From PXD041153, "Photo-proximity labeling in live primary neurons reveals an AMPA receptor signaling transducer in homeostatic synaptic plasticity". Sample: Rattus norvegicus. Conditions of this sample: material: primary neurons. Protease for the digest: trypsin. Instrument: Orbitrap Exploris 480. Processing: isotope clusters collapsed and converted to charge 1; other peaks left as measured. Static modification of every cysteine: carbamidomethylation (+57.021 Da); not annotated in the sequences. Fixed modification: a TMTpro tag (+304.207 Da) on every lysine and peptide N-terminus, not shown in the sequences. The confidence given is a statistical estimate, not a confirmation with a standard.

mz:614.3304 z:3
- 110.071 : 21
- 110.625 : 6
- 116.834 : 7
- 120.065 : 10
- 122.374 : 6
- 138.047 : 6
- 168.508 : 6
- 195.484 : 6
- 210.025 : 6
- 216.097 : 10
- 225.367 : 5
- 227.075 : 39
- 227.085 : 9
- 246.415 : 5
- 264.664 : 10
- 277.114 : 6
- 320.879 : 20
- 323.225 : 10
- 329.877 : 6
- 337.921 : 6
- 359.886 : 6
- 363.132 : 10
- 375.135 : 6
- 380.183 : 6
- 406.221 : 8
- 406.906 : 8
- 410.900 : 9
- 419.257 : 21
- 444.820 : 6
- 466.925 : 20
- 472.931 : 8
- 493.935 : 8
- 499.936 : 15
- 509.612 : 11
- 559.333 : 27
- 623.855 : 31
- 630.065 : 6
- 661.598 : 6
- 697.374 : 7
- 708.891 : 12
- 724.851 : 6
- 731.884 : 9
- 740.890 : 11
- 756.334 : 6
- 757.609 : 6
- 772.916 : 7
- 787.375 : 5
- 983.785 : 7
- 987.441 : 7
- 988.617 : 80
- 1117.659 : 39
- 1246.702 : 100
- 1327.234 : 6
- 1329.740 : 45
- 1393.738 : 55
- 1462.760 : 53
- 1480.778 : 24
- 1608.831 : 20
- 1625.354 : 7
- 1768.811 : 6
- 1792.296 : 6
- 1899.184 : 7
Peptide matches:
  NHKEEM[Oxidation]SQLT (99%)
Formula: C65[13C]14H131N17[15N]4O26S
Intensity explained: 61%
Cleavages seen: 8 of 9
Taxon: Homo sapiens
Measured neutral mass: 1839.969 Da
Specificity: one end was not made by the enzyme
Stretches of unproven order: H2-K3
Peak identities: 120.065: y1, 419.257: b1, 988.617: b3, 1117.659: b4, 559.333: b4++, 1246.702: b5, 623.855: b5++, 1393.738: b6, 697.374: b6++, 1480.778: b7, 740.890: b7++, 1608.831: b8, 1329.740: b6-CH4SO, 1462.760: b7-H2O, 731.884: b7-H2O++, 216.097: SQ internal, 363.132: M[Oxidation]SQ internal, 110.071: H immonium